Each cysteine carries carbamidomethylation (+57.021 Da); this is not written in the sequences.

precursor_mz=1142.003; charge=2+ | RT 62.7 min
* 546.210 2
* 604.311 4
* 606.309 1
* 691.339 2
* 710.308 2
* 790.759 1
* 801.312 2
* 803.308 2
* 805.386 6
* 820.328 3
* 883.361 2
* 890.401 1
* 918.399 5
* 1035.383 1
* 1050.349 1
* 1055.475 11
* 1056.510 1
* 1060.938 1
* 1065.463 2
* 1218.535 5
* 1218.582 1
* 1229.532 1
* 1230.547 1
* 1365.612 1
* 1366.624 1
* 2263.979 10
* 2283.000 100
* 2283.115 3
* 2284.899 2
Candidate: TDQNSCIVFYSYNSPCVTK
Probability correct: 0.90
Modifications: only the fixed ones
Intensity explained: 80%
Bonds covered: 7 of 18
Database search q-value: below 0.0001
Order taken from the database: T1-S5, C6-V8, S11-Y12, P15-K19
Explained peaks:
- b5, 546.210
- y5, 604.311
- y6, 691.339
- b7-H2O, 801.312
- y7, 805.386
- a8, 890.401
- b8, 918.399
- y9, 1055.475
- b9, 1065.463
- y10, 1218.535
- y11, 1365.612
- y11 iso1, 1366.624
- p, 2283.000

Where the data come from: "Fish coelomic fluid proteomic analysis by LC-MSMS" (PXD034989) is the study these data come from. Enzymatic digestion was performed using trypsin. Instrument used: timsTOF Pro.